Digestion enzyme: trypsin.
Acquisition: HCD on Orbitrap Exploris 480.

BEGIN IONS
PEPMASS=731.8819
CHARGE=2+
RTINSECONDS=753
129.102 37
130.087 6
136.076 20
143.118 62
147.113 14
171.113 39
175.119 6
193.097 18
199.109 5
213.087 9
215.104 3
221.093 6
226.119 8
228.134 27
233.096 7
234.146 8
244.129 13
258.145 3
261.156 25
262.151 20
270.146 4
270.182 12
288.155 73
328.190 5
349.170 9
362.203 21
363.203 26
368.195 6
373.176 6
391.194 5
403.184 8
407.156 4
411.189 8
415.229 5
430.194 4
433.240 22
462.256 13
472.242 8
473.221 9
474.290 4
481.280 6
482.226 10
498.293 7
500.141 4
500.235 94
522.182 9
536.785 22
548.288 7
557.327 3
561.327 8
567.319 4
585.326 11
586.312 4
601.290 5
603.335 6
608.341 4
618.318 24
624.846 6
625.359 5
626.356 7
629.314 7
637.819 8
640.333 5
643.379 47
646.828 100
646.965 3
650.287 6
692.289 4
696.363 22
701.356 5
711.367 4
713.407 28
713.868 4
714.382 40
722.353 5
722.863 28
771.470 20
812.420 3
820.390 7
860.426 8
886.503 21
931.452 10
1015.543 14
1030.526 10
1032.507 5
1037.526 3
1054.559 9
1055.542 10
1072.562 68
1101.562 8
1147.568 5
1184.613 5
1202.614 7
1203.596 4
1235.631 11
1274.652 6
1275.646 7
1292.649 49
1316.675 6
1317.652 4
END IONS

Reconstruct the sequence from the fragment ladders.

The precursor at m/z 731.8819, charge 2+, has a neutral mass of 1461.749 Da.

y ladder, read from the C-terminal end, beginning with water plus a proton (19.018):
y1 147.113: +128.095 = K
y2 261.156: +114.043 = N
y3 362.203: +101.047 = T
y4 433.240: +71.037 = A
y6 643.379: +210.139 = a gap (could be L/I + P, in either order)
y7 771.470: +128.091 = K
y8 886.503: +115.033 = D
y9 1015.543: +129.040 = E
y10 1072.562: +57.019 = G
y11 1235.631: +163.069 = Y
y12 1292.649: +57.018 = G
Whole peptide (MH+) minus the last y ion: 170.11 = a gap (could be A + V, or G + L/I, in either order)

Stepping through the b ions from the N-terminus, beginning from a proton (1.007):
b2 171.113: +170.106 = a gap (could be A + V, or G + L/I, in either order)
b3 228.134: +57.021 = G
b4 391.194: +163.060 = Y
b? 692.289: +301.095 = a gap (could be D + W, in either order)
b? 820.390: +128.101 = K
b? 1030.526: +210.136 = a gap (could be L/I + P, in either order)
b? 1101.562: +71.036 = A
b? 1202.614: +101.052 = T
Between the last b ion and the whole peptide (MH+ - H2O): 242.13 = a gap (could be E + L/I, or K + N, in either order)

Partial sequence: {170.106}GYGEDK{210.136}ATNK.

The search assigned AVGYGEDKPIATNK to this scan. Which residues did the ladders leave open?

AV accounts for the 170.106 gap (calc. 170.106).
PI accounts for the 210.136 gap (calc. 210.137).
Its calculated mass is 1461.746 Da, and the precursor gives 1461.749.

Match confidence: confident, 99%
Peak annotations:
y1-H2O: 129.102
y1-NH3: 130.087
immonium Y: 136.076
a2: 143.118
y1: 147.113
b2: 171.113
internal GY-CO: 193.097
internal GY: 221.093
b3: 228.134
y2-NH3: 244.129
y2: 261.156
y3: 362.203
a4: 363.203
b4: 391.194
internal GYGE: 407.156
y4-H2O: 415.229
internal GEDK: 430.194
y4: 433.240
y10^2+: 536.785
y11^2+: 618.318
y6-NH3: 626.356
y12-H2O^2+: 637.819
y6: 643.379
y12^2+: 646.828
b7: 692.289
y13^2+: 696.363
y7: 771.470
b8: 820.390
y8: 886.503
y9: 1015.543
b10: 1030.526
y10-H2O: 1054.559
y10-NH3: 1055.542
y10: 1072.562
b11: 1101.562
b12: 1202.614
y11: 1235.631
y12: 1292.649